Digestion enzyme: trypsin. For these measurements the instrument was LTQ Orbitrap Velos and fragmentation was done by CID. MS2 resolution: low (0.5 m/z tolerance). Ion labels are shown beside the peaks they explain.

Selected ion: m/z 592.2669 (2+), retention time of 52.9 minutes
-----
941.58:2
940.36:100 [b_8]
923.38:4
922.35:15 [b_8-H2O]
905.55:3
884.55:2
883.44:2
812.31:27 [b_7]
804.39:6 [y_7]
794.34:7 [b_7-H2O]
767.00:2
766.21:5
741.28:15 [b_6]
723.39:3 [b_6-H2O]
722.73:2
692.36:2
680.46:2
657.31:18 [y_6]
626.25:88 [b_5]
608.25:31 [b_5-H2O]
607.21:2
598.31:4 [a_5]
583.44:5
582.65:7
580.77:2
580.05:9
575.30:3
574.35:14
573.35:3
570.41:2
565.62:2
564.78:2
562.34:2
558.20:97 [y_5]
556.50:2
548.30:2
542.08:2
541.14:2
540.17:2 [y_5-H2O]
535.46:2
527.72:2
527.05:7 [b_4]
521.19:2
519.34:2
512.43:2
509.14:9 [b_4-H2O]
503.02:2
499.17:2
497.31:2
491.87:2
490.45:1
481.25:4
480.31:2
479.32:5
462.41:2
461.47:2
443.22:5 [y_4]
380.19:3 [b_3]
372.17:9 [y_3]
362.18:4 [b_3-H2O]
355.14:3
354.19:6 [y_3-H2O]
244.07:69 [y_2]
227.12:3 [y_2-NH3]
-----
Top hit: ESYFVDAQPQ
Conf.: confident
Modifications: none
Monoisotopic mass: 1182.5193 Da
Share of listed intensity explained: 82%
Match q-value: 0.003
Residues the ladder does not order: E1-Y3, P9-Q10